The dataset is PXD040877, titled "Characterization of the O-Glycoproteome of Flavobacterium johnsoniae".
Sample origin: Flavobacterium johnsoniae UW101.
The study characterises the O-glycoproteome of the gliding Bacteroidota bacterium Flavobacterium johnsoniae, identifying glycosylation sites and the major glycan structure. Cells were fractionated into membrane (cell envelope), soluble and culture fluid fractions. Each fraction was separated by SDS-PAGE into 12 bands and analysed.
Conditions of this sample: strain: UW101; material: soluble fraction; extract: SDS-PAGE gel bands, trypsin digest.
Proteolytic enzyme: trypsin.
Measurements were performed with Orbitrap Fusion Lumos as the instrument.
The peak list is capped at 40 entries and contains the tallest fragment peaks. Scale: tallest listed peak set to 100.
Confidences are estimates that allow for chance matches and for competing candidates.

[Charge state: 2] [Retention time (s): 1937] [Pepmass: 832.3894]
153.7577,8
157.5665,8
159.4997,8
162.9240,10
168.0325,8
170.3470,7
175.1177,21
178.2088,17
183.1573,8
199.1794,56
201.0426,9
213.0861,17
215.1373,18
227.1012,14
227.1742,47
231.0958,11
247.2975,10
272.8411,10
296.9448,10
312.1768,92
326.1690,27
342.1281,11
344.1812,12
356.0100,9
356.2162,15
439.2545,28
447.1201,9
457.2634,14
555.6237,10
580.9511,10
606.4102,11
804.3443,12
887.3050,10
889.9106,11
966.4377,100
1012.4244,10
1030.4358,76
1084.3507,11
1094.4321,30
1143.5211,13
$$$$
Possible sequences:
1. LIETLPEFM(+15.99)M(+15.99)DHR [very strong]
Theoretical neutral mass: 1662.7746 Da; Precursor mass error: -6.2 ppm; Bonds covered: 6 of 12; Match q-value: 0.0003; Stretches of unproven order: P6-D11
Interpreted peaks: {"175.1177": "y1", "199.1794": "a2", "227.1742": "b2", "312.1768": "y2", "326.1690": "internal-IET-H2O", "344.1812": "internal-IET", "356.2162": "b3", "439.2545": "b4-H2O", "457.2634": "b4", "804.3443": "y6-CH4SO", "1030.4358": "y8-CH4SO", "1094.4321": "y8", "1143.5211": "y9-CH4SO"}